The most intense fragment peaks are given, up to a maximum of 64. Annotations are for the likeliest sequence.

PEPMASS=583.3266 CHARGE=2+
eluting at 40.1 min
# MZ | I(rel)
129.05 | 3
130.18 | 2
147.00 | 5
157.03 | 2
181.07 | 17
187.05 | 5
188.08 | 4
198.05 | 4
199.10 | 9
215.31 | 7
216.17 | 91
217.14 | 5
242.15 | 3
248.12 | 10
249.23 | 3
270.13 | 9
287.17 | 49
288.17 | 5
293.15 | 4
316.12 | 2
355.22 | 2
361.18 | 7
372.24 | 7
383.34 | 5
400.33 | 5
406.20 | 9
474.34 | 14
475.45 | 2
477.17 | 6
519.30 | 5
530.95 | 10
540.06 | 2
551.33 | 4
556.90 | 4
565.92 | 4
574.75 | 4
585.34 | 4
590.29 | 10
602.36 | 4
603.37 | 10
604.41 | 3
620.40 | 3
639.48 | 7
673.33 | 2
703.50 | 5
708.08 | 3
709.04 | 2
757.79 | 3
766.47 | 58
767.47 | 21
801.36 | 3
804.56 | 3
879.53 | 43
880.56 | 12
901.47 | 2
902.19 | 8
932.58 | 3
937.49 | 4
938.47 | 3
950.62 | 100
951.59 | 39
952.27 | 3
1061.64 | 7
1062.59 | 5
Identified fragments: y1 (147.00), y2 (248.12), y3 (361.18), y4 (474.34), y5 (603.37), y6 (766.47), y7 (879.53), y8 (950.62), b2 (216.17), b3 (287.17), b4 (400.33), y1-H2O (129.05), y5-H2O (585.34), y8-H2O (932.58), y9-NH3 (1061.64), y9-H2O++ (530.95), b2-H2O (198.05), b2-NH3 (199.10), b3-NH3 (270.13), b4-NH3 (383.34), b8-NH3 (901.47), a4 (372.24), y4 13C (475.45), y5 13C (604.41), y6 13C (767.47), y7 13C (880.56), y8 13C (951.59), y9-NH3 13C (1062.59)
ID: SQAIYELLTK
Posterior probability: 0.99
Formula: C53H88N12O17
Cleavages seen: 8 of 9
Source protein: Cysteine--tRNA ligase (cysS, B8I157)
Organism: Ruminiclostridium cellulolyticum
Precursor neutral mass: 1164.639 Da

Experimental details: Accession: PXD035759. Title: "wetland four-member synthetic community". Sample details: organism: Ruminiclostridium cellulolyticum + Desulfovibrio vulgaris + Methanospirillum hungatei + Methanosaeta concilii; strain: H10 + Hildenborough + JF-1 + GP6; material: cells (quad-culture cell pellet); medium: modified VM medium with 10 g/L cellulose. Proteins were cut into peptides with trypsin. MS2 spectra: HCD, acquired on LTQ Orbitrap Elite. Low-resolution MS/MS; allow 0.5 m/z on fragment masses.